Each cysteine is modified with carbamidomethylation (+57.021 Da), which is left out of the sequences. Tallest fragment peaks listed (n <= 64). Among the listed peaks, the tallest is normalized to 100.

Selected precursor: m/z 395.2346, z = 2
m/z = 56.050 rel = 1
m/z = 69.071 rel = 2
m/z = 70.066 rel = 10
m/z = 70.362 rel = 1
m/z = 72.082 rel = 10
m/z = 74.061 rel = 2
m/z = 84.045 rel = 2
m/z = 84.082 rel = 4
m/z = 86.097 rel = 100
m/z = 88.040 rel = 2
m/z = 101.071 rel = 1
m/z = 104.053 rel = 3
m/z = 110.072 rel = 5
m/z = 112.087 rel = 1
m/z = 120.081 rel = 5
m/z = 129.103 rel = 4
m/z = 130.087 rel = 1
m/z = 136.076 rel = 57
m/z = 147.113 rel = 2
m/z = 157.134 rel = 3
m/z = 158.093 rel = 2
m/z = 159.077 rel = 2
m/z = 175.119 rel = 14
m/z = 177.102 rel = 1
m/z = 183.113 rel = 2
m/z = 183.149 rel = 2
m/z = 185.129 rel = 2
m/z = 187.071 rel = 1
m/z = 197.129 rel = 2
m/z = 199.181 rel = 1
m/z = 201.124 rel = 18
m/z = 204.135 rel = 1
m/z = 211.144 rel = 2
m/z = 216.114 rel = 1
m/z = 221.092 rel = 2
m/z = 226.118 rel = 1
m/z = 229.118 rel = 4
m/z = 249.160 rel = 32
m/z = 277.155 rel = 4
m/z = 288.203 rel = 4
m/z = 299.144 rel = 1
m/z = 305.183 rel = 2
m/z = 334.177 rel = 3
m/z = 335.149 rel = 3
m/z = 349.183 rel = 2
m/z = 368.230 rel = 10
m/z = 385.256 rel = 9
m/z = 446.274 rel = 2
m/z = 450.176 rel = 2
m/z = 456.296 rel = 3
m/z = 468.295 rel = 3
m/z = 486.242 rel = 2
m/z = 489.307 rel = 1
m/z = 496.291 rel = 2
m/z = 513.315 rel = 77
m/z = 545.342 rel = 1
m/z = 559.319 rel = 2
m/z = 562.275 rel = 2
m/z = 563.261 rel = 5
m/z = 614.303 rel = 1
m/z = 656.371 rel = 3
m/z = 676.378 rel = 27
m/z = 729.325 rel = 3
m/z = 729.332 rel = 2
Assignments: 70.066 is immonium P | 86.097 is immonium L/I | 112.087 is immonium R-NH3 | 136.076 is immonium Y | 158.093 is y1-NH3 | 175.119 is y1 | 183.149 is int(PI-CO) | 211.144 is int(PI) | 221.092 is int(YG) | 226.118 is int(GAP) | 249.160 is a2 | 277.155 is b2 | 288.203 is y2 | 334.177 is b3 | 368.230 is y3-NH3 | 385.256 is y3 | 456.296 is y4 | 496.291 is y5-NH3 | 513.315 is y5 | 676.378 is y6
Interpretation: LYGAPIR (prob. 99%)
Modified residues: none
Formula: C37H60N10O9
Precursor mass error: +0.2 ppm
Intensity explained: 75%
Backbone bonds with an ion: 6 of 6
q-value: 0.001
Protein: Glycosyltransferase family 4 protein (HWQ14_12965, A0A7H8UG08)
Location: 227-233
Measured neutral mass: 788.455 Da

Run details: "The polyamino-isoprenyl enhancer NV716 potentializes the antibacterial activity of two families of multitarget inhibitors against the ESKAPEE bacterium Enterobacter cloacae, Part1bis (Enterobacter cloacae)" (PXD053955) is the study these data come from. Sample species: Enterobacter cloacae. The sample: strain: ATCC 23355; material: cell lysate; extract: streptavidin enrichment of click-labelled proteins. Cleaved with trypsin. Instrument | Q Exactive Plus. Fragment peaks have been charge-reduced to 1+ wherever their charge could be determined.